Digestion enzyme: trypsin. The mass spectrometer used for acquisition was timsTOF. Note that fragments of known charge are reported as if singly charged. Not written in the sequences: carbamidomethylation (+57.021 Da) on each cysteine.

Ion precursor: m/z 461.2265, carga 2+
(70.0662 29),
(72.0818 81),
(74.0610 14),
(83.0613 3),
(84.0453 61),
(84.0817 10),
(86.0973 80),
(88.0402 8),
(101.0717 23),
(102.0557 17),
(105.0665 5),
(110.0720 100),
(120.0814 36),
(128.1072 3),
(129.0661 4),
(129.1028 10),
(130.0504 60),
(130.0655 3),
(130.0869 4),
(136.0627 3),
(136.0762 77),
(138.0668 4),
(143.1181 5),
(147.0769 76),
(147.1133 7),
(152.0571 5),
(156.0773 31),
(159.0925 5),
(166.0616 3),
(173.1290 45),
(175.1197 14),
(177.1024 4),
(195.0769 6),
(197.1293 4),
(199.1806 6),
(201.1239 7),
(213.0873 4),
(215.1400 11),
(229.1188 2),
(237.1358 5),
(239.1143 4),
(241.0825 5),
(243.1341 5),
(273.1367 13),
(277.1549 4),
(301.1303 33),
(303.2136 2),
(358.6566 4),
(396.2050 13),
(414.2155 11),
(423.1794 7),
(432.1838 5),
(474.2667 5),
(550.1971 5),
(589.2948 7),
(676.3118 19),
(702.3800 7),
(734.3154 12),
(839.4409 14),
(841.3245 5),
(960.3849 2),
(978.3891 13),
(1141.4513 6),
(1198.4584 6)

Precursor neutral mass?
920.438 Da, where the mass equals 2 times (m/z − 1.00728).

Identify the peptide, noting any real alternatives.
HYLFDVQ (high, 85%) / other (very low, 15%)

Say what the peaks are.
72.0818 = V immonium, 84.0453 = Q-NH3 immonium, 86.0973 = L/I immonium, 88.0402 = D immonium, 101.0717 = Q immonium, 110.0720 = H immonium, 120.0814 = F immonium, 129.0661 = y1-H2O, 130.0504 = y1-NH3, 136.0762 = Y immonium, 147.0769 = y1, 229.1188 = y2-NH3, 273.1367 = a2, 277.1549 = int(YL), 301.1303 = b2, 396.2050 = b3-H2O, 414.2155 = b3, 676.3118 = b5

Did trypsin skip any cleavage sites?
No, none.